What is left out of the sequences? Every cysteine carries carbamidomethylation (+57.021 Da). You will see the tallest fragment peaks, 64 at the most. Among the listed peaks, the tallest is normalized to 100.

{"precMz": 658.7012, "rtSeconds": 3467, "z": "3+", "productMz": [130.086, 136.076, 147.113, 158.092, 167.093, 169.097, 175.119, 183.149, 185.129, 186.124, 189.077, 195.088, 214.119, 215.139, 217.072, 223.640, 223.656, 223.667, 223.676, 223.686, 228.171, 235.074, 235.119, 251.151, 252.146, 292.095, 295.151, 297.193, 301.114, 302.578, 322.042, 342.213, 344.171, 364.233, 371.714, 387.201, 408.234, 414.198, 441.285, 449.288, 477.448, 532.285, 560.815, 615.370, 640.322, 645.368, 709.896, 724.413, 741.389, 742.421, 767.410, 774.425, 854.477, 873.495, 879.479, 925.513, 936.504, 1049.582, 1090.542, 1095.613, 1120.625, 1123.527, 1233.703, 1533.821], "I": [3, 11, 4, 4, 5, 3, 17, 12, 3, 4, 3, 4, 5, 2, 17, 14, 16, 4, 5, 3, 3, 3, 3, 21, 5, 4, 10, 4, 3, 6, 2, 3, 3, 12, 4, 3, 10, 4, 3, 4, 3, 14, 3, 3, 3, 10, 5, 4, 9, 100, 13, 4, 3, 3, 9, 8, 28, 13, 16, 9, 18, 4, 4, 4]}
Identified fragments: y8+ at 742.421, y10+ at 936.504, y12+ at 1120.625, y1+ at 175.119, y6+ at 532.285, y17++ at 767.410, y11+ at 1049.582, y7+ at 645.368, b8+ at 741.389, b12+ at 1095.613, y9+ at 879.479, b10+ at 925.513, int VN at 214.119, y16++ at 709.896, int GH-CO at 167.093, y13+ at 1233.703, int VN-CO at 186.124, y8-H2O+ at 724.413, y8++ at 371.714, y17+ at 1533.821, int GH at 195.088, y1-NH3+ at 158.092, y12++ at 560.815, int AI at 185.129, int N[+0.9840]GGA at 301.114, int HP at 235.119, y4-NH3+ at 387.201, b9+ at 854.477, b3+ at 342.213, b2+ at 228.171, b4+ at 441.285
Candidate: KVNVN[+0.9840]GGAIALGHPLGATGAR (confidence 99%)
Modifications: deamidation on N5
Calculated monoisotopic mass: 1973.0807 Da
Cleavages seen: 13 of 20
Protein match: acetyl-CoA C-acyltransferase (KK1_011941, A0A151TF80)
Position in protein: 385-405
Species: Cajanus cajan

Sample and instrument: The origin of the sample is Cajanus cajan. Sample conditions: material: leaf. The protease here was trypsin. Tandem mass spectra were obtained on Q Exactive HF.